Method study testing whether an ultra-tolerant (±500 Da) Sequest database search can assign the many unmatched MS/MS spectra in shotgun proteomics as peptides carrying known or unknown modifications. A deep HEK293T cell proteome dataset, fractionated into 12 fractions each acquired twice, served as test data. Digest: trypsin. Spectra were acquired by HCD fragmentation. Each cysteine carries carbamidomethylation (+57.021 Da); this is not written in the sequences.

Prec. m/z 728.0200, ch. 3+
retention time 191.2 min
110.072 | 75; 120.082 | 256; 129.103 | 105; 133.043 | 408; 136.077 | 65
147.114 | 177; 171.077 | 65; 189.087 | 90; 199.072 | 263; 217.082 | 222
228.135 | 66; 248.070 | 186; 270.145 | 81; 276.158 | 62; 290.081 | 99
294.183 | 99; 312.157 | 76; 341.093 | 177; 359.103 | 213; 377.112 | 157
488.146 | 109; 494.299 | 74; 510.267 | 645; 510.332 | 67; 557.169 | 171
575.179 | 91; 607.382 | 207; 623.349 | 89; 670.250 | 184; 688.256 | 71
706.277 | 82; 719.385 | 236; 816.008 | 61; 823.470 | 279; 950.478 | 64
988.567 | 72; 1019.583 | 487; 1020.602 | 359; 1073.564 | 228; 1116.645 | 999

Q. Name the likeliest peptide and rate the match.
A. ESCESLSCLPPVSLLPHEK (90%)

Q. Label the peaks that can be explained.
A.
y1+ +K 147.114
y2+ +E 276.158
y4+ +PH 510.267
y5+ +L 623.349
y7+ +SL 823.470
y9+ +PV 1019.583
y10+ +P 1116.645
b2+ +ES 217.082
b3+ +C 377.112
b6+ +ESL 706.277
y1-H2O+ 129.103
b2-H2O+ 199.072
b3-H2O+ 359.103
b4-H2O+ 488.146
b5-H2O+ 575.179
b6-H2O+ 688.256
a2+ 189.087
internal SC 248.070
internal CE 290.081
internal PPV 294.183
internal PPVSL 494.299
internal PVSLL 510.332
internal PPVSLL 607.382
imm. H 110.072
imm. C(cam) 133.043

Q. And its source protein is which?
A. Histone acetyltransferase KAT6A (KAT6A, Q92794), residues 180 to 198.